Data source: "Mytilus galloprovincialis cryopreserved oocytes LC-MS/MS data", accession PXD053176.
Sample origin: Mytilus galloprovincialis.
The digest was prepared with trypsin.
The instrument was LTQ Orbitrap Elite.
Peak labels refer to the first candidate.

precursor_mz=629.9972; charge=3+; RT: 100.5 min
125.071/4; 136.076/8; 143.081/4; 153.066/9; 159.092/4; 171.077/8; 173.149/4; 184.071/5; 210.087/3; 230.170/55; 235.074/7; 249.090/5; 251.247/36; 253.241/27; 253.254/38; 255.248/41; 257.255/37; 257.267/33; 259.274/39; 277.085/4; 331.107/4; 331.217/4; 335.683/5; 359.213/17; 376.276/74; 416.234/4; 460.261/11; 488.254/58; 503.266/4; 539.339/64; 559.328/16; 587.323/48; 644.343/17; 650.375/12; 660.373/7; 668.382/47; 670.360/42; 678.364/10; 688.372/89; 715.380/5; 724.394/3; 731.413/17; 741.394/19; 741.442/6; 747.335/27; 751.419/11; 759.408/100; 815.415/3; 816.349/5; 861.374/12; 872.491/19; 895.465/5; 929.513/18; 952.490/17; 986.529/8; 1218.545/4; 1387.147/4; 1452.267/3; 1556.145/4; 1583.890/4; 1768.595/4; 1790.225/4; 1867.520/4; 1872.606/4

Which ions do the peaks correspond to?
376.276 = y1 +K[+229.1629], 539.339 = y2 +Y, 668.382 = y3 +E, 815.415 = y4 +M[+15.9949], 359.213 = b1 +[+229.1629]-E, 488.254 = b2 +E, 587.323 = b3 +V, 688.372 = b4 +T, 759.408 = b5 +A, 872.491 = b6 +L, 929.513 = b7 +G, 986.529 = b8 +G, 650.375 = y3-H2O, 751.419 = y4-CH4SO, 895.465 = y6-CH4SO, 952.490 = y7-CH4SO, 670.360 = b4-H2O, 741.394 = b5-H2O, 331.217 = a1, 460.261 = a2, 559.328 = a3, 660.373 = a4, 731.413 = a5, 235.074 = internal SM[+15.9949], 249.090 = internal M[+15.9949]E-CO, 277.085 = internal M[+15.9949]E, 136.076 = Y immonium, 230.170 = whole tag

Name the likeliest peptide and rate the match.
  [+229.1629]-EEVTALGGSM[+15.9949]EYK[+229.1629]	99%

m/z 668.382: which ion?
mz=668.382; ion=y3; description=the last 3 residues (EYK), charge 1+

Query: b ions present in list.
b1, b2, b3, b4, b5, b6, b7 and b8.

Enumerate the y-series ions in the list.
y1, y2, y3 and y4.

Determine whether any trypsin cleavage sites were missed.
No, none.